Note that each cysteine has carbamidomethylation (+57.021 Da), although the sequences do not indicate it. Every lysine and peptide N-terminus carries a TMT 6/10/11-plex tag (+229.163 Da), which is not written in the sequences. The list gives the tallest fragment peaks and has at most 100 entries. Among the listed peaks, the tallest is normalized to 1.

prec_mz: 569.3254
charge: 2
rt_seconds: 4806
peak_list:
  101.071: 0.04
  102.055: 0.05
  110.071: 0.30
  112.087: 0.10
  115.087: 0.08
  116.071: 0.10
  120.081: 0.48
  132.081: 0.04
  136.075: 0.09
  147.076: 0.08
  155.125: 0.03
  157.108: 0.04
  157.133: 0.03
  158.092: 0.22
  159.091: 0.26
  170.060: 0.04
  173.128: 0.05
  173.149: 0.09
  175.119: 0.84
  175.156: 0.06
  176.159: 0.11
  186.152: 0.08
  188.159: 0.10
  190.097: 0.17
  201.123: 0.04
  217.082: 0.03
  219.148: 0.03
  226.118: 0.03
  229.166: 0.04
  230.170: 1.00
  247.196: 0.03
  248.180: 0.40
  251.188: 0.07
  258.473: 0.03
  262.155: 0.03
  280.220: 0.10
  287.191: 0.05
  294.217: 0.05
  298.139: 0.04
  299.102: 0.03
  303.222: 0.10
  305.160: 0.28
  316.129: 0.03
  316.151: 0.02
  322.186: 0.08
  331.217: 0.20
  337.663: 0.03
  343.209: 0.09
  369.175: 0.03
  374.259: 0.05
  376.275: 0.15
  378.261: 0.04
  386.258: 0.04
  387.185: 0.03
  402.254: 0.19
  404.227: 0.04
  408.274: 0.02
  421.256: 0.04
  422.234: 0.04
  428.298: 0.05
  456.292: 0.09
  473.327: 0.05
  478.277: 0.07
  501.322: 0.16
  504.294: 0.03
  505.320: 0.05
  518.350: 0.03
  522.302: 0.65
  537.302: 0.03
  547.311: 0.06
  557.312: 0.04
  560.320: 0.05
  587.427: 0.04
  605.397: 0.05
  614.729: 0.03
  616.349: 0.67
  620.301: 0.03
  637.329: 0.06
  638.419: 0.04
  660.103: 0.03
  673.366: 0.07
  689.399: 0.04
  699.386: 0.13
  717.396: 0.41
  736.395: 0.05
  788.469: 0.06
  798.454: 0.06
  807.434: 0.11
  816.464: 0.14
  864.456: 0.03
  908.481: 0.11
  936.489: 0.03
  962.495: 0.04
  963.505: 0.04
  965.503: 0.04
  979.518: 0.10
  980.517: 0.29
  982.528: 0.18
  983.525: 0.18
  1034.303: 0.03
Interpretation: TAVDTVFR
Probability correct: 99%
Other contenders: none close
Modifications: only the fixed ones; Precursor error: -2.6 ppm; Observed mass: 1136.636 Da; Order not fixed by the main ion series: none
Marked peaks:
- 112.087: Imm-R-NH3
- 120.081: Imm-F
- 157.108: y1-H2O
- 158.092: y1-NH3
- 173.128: TV-CO internal
- 175.119: y1
- 201.123: TV internal
- 217.082: DT internal
- 230.170: whole tag
- 298.139: VDT-H2O internal
- 303.222: a1
- 305.160: y2-NH3
- 316.151: VDT internal
- 322.186: y2
- 331.217: b1
- 374.259: a2
- 387.185: AVDT internal
- 402.254: b2
- 421.256: y3
- 473.327: a3
- 501.322: b3
- 504.294: y4-H2O
- 522.302: y4
- 560.320: parent-H2O^2
- 616.349: b4
- 620.301: y5-NH3
- 637.329: y5
- 689.399: a5
- 699.386: b5-H2O
- 717.396: b5
- 736.395: y6
- 788.469: a6
- 798.454: b6-H2O
- 807.434: y7
- 816.464: b6

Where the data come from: The sample is from Mus musculus. Sample conditions: material: primary lung fibroblasts; tmt channels: control, hypoosmotic, hyperosmotic, low temperature, high temperature (duplicates) mixed in one run. Proteolysis: trypsin. Run on Q Exactive, fragmented with HCD.